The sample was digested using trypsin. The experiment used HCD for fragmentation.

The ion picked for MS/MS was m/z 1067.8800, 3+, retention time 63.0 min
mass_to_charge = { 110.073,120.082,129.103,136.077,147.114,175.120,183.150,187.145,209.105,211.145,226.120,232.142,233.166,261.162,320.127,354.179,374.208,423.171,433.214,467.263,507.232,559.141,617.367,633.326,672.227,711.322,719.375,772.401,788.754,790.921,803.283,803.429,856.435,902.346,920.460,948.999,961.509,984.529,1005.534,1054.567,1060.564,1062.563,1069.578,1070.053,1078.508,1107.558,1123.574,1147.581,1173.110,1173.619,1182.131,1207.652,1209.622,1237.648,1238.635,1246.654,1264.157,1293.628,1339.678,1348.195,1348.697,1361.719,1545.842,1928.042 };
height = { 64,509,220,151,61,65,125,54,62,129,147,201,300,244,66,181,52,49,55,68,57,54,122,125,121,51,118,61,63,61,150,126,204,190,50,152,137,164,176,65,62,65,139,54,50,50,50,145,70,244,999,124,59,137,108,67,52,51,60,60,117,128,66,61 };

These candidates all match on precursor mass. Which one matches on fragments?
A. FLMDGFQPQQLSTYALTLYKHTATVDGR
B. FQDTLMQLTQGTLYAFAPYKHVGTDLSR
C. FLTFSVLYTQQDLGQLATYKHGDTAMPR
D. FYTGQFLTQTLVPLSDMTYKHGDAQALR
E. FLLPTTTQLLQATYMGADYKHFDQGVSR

A, sequence FLMDGFQPQQLSTYALTLYKHTATVDGR. Looking at matched b and y ions, we get 17 for A, 4 for B, 2 for C, 2 for D and 2 for E.

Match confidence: secure, 99%
Explained peaks: {"110.073": "immonium H", "120.082": "immonium F", "136.077": "immonium Y", "175.120": "y1", "226.120": "int QP", "232.142": "y2", "233.166": "a2", "261.162": "b2", "320.127": "int DGF", "354.179": "int QPQ", "467.263": "int PQQL", "507.232": "b4", "711.322": "b6", "719.375": "y7", "856.435": "y8", "948.999": "y17++", "984.529": "y9", "1005.534": "y18++", "1060.564": "y19-H2O++", "1069.578": "y19++", "1147.581": "y10", "1173.110": "y21-H2O++", "1173.619": "b20++", "1182.131": "y21++", "1237.648": "y22-NH3++", "1339.678": "y24-NH3++", "1348.195": "y24++", "1348.697": "y24++ iso1", "1361.719": "y12", "1545.842": "y14"}